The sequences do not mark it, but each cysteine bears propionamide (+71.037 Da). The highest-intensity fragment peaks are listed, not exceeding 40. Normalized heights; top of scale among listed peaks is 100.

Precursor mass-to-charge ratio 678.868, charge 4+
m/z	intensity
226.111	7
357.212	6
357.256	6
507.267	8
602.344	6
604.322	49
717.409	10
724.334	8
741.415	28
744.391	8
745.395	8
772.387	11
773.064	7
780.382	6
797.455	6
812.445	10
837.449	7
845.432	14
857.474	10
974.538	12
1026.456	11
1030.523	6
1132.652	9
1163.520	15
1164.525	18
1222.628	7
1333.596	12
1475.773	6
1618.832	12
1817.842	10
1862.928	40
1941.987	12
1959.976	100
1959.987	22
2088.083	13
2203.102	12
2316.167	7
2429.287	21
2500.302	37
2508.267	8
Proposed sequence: VLALLDKPPFLTQLHSCFQTVDR
Est. probability: 99%
Modifications: only the fixed ones
Matched intensity: 52%
Bonds covered: 11 of 22
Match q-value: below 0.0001
Protein: Protein kinase C alpha type (PRKCA, P17252)
Protein positions: 390-412
Measured neutral mass: 2711.443 Da
Peak labels: int LDK 357.212 | b17++ 974.538 | y8 1026.456 | y9 1163.520 | y9 13C 1164.525 | y13 1618.832 | y15 1862.928 | y16-H2O 1941.987 | y16 1959.976 | y17 2088.083 | y18 2203.102 | y19 2316.167 | y20 2429.287 | y21 2500.302

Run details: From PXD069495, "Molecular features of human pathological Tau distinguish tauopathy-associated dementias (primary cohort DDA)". Sampled organism(s): Homo sapiens. Sample conditions: material: cerebral cortex; clinical group: chronic traumatic encephalopathy; extract: sarkosyl-insoluble fraction. enzyme=trypsin. The peptides were measured on timsTOF Pro.